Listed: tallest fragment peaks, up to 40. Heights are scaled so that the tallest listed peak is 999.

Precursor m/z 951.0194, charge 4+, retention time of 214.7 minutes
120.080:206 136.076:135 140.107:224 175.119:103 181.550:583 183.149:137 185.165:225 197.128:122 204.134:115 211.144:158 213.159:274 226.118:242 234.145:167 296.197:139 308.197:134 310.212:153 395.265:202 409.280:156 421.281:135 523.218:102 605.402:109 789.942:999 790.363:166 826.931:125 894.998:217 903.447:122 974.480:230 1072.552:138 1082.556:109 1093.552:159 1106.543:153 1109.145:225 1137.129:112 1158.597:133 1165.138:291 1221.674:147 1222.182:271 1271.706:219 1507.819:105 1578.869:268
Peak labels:
ion	m/z
y2 +SK	234.145
y6	790.363
y7 +L	903.447
y8 +A	974.480
y9 +K[+56.0262]	1158.597
y10 +L	1271.706
y13 +PPL	1578.869
y13++	789.942
b2 +VL	213.159
y20-NH3++	1165.138
y21-NH3++	1221.674
b15-H2O++	826.931
a2	185.165
internal PL-CO	183.149
internal PL	211.144
internal PQ	226.118
internal PPL	308.197
internal PPLL	421.281
internal PPLLK[+56.0262]	605.402
imm. Y	136.076
y21-NH3++ iso1	1222.182
Leading candidate: VLVDSLVEDDRTLQSLLTPQPPLLK[+56.0262]ALYTYESK
Confidence: 40%
Runners-up: none

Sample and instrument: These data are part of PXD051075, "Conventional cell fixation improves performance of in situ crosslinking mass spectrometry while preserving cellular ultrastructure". Organisms in this study: Escherichia coli and Homo sapiens. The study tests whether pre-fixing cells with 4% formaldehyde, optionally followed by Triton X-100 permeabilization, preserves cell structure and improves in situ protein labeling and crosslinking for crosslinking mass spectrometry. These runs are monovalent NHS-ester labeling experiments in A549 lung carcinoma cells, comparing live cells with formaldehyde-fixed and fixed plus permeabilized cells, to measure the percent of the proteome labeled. The sample: strain: A549; material: cells; treatment: 4% formaldehyde fixation; dose: 1 mM labeling reagent; time: 30 min labeling; medium: Ham's F-12K with 10% FBS. Digestion of the proteins employed trypsin. Instrument = Orbitrap Eclipse; fragmentation = HCD.